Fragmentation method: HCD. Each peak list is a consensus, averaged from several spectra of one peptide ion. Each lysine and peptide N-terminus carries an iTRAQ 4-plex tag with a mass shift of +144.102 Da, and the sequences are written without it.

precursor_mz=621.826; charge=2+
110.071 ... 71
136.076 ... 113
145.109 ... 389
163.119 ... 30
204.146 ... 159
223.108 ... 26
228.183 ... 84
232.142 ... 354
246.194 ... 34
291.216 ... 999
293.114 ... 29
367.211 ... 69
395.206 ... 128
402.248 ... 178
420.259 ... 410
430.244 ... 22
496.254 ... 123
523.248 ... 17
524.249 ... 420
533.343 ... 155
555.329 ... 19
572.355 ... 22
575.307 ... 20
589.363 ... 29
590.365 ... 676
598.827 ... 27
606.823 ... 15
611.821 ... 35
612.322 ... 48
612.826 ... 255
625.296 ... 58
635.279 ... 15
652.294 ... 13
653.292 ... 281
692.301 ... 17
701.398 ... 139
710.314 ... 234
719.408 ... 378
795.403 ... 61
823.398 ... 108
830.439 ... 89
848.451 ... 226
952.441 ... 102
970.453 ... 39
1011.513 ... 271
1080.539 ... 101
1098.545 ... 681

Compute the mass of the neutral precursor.
1241.637 Da, found by subtracting 1.00728 from the m/z and multiplying the difference by 2.

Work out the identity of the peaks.
291.216  y1
420.259  y2
533.343  y3
590.365  y4
719.408  y5
848.451  y6
1011.513  y7
232.142  b1
395.206  b2
524.249  b3
653.292  b4
710.314  b5
823.398  b6
952.441  b7
402.248  y2-H2O
572.355  y4-H2O
701.398  y5-H2O
830.439  y6-H2O
635.279  b4-H2O
692.301  b5-H2O
204.146  a1
367.211  a2
496.254  a3
625.296  a4
795.403  a6
612.826  precursor-H2O^2
293.114  int. YE
136.076  Imm-Y
145.109  tag ion

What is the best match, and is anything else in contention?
{"SYEEGLEK": 0.99}

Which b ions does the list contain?
b1, b2, b3, b4, b5, b6 and b7.

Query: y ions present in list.
y1, y2, y3, y4, y5, y6 and y7.